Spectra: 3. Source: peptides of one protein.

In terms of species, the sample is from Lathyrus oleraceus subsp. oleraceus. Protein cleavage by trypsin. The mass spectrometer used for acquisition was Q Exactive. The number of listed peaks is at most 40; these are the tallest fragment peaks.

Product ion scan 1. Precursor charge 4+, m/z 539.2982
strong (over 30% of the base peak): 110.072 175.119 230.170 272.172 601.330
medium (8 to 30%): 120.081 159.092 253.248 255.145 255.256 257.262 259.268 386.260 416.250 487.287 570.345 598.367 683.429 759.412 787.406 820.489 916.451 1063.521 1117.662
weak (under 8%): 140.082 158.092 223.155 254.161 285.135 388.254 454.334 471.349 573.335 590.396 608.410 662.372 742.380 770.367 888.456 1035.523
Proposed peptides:
#1 (tmt)-WANWEFHLK(tmt)PDPR [high]
Fragment ions:
272.172 y2
175.119 y1
110.072 Imm-H
230.170 tag ion
601.330 b3
159.092 Imm-W
916.451 b5
683.429 int LK(tmt)PD
487.287 b2
120.081 Imm-F
416.250 b1
787.406 b4
759.412 a4
255.145 y2-NH3
1063.521 b6
570.345 int K(tmt)PD
471.349 int LK(tmt)
573.335 a3
285.135 int FH
888.456 a5
608.410 int HLK(tmt)
158.092 y1-NH3
388.254 a1
254.161 y2-H2O
1035.523 a6

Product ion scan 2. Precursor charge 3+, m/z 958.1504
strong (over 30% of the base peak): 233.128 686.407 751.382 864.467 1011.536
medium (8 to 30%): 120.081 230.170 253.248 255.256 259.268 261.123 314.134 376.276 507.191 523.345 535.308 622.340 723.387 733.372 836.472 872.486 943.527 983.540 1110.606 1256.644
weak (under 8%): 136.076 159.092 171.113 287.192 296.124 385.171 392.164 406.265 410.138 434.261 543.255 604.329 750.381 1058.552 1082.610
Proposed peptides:
#1 (tmt)-GFTSELFVPYMDPTDAWYFK(tmt) [high]
Fragment ions:
751.382 b5
864.467 b6
1011.536 b7
686.407 y3
233.128 int PY-CO
523.345 y2
120.081 Imm-F
230.170 tag ion
376.276 y1
723.387 a5
261.123 int PY
507.191 int PYMD
1110.606 b8
836.472 a6
872.486 y4
622.340 b4
314.134 int DPT
943.527 y5
983.540 a7
535.308 b3
733.372 b5-H2O
1256.644 y8
385.171 int PTDA
434.261 b2
136.076 Imm-Y
159.092 Imm-W
296.124 int DPT-H2O
604.329 b4-H2O
406.265 a2
287.192 b1
410.138 int YMD
1058.552 y6
1082.610 a8
392.164 int PYM

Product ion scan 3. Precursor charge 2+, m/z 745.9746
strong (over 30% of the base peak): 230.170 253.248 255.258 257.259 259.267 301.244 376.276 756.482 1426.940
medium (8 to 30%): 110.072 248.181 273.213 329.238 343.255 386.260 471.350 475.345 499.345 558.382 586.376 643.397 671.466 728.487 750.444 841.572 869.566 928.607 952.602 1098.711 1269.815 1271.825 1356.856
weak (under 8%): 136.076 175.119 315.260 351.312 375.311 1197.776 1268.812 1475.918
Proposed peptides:
#1 (tmt)-VGLSGILM(ox)VK(tmt) [high]
Fragment ions:
230.170 tag ion
376.276 y1
756.482 b6
301.244 a1
728.487 a6
558.382 a4
643.397 b5
499.345 b3
869.566 b7
386.260 b2
329.238 b1
671.466 y4-CH4SO
1098.711 y9-CH4SO
471.350 a3
841.572 a7
952.602 b8-CH4SO
586.376 b4
475.345 y2
928.607 y7-CH4SO

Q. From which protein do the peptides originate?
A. Amine oxidase (KIW84_053182, A0A9D4WPS3, Pisum sativum).

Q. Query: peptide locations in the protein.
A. WANWEFHLKPDPR (315-327), GFTSELFVPYMDPTDAWYFK (352-371), VGLSGILMVK (481-490).

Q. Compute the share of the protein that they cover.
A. The peptides include 43 of the 732 residues of the protein (6%).